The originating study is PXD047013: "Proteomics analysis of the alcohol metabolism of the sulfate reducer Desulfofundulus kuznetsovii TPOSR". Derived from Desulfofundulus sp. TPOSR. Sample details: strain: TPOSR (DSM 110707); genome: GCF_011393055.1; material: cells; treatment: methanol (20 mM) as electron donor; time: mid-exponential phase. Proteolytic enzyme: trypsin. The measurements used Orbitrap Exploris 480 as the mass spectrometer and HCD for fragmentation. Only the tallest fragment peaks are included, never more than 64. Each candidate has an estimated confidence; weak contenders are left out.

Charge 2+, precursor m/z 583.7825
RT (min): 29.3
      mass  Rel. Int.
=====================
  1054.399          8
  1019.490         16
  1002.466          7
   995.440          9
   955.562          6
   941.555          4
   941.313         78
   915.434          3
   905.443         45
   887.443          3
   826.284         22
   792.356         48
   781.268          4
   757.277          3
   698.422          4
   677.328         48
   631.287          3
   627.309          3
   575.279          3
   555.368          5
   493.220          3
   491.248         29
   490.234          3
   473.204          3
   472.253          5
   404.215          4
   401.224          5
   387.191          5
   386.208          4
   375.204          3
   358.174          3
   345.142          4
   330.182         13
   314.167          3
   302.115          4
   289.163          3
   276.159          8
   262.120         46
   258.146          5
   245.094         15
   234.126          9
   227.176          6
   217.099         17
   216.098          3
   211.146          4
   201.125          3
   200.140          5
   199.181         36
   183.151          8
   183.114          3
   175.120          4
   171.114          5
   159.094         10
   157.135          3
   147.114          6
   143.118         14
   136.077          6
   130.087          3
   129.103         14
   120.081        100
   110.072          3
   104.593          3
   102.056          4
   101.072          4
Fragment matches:
101.072 imm. Q
102.056 imm. E
120.081 imm. F
129.103 y1-18
130.087 y1-17
147.114 y1
159.094 imm. W
216.098 int. SQ
234.126 a2
245.094 b2-17
258.146 y2-18
262.120 b2
276.159 y2
302.115 int. DW
345.142 int. SQE
358.174 b3-17
375.204 b3
386.208 y3-18
387.191 y3-17
404.215 y3
473.204 b4-17
490.234 b4
491.248 y4
677.328 y5
792.356 y6
905.443 y7
1002.466 y8-17
1019.490 y8
Proposed peptides:
1. FNLDWSQEK: 99%
Molecular formula: C53H75N13O17
Calculated monoisotopic mass: 1165.5404 Da
Bond coverage: 8 of 8
Termini: one end was not made by the enzyme